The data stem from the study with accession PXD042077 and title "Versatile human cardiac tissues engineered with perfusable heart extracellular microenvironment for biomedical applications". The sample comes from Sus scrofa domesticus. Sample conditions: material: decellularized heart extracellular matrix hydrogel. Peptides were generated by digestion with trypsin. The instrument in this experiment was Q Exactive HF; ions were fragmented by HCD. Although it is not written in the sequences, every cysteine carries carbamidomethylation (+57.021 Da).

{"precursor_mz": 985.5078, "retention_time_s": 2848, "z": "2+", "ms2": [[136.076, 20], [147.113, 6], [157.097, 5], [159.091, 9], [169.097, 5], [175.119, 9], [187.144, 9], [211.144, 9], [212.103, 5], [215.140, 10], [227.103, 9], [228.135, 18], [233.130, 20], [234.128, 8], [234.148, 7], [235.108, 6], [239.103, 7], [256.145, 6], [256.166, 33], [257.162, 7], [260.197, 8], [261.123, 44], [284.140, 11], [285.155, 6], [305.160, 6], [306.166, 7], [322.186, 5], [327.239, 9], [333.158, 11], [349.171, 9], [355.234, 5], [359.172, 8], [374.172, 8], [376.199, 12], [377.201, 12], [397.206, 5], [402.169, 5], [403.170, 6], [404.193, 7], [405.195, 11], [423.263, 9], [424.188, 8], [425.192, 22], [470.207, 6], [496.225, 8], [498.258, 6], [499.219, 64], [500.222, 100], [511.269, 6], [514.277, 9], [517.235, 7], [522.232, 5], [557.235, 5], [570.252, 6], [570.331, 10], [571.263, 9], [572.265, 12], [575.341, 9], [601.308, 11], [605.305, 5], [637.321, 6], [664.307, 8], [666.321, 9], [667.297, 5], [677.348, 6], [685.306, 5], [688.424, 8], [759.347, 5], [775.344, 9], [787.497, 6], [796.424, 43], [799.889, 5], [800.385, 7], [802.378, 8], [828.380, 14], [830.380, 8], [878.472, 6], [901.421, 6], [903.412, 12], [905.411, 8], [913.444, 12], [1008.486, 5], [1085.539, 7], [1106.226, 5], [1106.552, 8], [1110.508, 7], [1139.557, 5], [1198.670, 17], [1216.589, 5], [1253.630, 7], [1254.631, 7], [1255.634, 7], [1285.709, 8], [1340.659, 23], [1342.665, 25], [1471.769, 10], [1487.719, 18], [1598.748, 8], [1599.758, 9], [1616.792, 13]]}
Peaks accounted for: y1 (147.113); y2 (234.148); y3 (349.171); y5 (575.341); y6 (688.424); y7 (787.497); y10 (1198.670); y11 (1285.709); y13 (1471.769); b6 (685.306); b6-H2O (667.297); a3 (285.155); immonium W (159.091)
Top candidate: QSPWGESPWQVILLDSK, highly likely
PTMs: none
Molecular formula: C91H136N22O27
Calculated mass: 1968.9945 Da
Error: +3.3 ppm
Intensity explained: 10%
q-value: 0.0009